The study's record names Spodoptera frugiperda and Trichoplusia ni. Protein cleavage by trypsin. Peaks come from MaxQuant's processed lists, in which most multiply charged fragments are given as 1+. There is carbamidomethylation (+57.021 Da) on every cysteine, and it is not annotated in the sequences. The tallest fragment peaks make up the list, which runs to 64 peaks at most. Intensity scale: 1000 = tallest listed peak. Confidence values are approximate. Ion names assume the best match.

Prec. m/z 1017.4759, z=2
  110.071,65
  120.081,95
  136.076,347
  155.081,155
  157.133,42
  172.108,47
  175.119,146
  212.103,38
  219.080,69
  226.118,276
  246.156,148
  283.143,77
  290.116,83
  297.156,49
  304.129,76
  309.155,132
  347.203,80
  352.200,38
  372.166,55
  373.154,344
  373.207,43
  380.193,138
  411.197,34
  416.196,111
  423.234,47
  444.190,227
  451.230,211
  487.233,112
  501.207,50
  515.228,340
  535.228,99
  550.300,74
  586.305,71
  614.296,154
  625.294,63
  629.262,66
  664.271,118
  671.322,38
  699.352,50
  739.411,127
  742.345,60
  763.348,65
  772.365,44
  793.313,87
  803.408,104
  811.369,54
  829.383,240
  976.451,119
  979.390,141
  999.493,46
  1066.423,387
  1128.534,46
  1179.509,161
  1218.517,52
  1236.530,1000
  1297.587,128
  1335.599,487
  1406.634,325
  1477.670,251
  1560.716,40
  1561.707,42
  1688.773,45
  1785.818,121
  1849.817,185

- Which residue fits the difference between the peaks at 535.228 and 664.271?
  Measured gap 129.043 versus residue mass 129.043: a match to glutamate (E).

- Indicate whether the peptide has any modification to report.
  Yes; oxidation on M6.

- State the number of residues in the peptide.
  Length: 19 residues.

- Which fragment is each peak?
  155.081 int PG | 157.133 a2 | 175.119 y1 | 219.080 int AM[Oxidation] | 226.118 int APG | 246.156 y2 | 290.116 int AM[Oxidation]A | 297.156 int APGA | 373.154 int PGAM[Oxidation] | 444.190 int PGAM[Oxidation]A | 515.228 int PGAM[Oxidation]AA | 535.228 y4 | 664.271 y5 | 699.352 b8 | 793.313 y6 | 979.390 y7 | 1066.423 y8 | 1179.509 y9 | 1218.517 y10-18 | 1236.530 y10 | 1335.599 y11 | 1406.634 y12 | 1477.670 y13 | 1560.716 y14-64 | 1561.707 y14-64 M+1 | 1688.773 y16-64 | 1785.818 y17-64 | 1849.817 y17

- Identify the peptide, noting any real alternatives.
  LAPGAM[Oxidation]AAVGLSWEECEAR
Confidence in the match: 99%
Also possible: -

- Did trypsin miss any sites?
  There are none.

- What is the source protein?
  Fatty acid synthase (SFRICE_016610, A0A2H1WN88, Spodoptera frugiperda), residues 691 to 709; the same sequence is also encoded elsewhere (other genes: 1).